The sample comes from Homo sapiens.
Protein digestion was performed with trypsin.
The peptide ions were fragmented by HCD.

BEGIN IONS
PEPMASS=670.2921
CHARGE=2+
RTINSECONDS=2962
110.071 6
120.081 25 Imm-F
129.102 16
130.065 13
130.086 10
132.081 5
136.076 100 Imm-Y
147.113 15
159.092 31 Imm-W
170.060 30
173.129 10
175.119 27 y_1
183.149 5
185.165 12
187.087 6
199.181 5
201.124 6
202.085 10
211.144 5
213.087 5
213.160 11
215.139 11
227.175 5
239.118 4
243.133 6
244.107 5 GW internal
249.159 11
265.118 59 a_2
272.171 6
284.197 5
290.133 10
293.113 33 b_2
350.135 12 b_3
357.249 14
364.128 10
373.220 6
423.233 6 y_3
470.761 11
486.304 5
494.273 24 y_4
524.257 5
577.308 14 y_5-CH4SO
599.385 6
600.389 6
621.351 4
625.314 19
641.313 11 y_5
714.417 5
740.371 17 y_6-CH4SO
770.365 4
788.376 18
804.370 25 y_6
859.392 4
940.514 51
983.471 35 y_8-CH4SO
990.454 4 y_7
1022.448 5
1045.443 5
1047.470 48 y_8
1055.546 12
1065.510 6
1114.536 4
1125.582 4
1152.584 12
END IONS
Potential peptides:
1. YEGWYM[+15.9949]AFTR, firm
Modifications: oxidation on M6 | Elemental formula: C63H82N14O17S | Calculated mass: 1338.5703 Da | Precursor error: -0.5 ppm | Matched intensity: 52% | Bond coverage: 7 of 9 | Protein: Fibroblast growth factor 8 (FGF8, P55075) | Location: 164-173 | Organism: Homo sapiens | Order not fixed by the main ion series: Y1-E2, F8-T9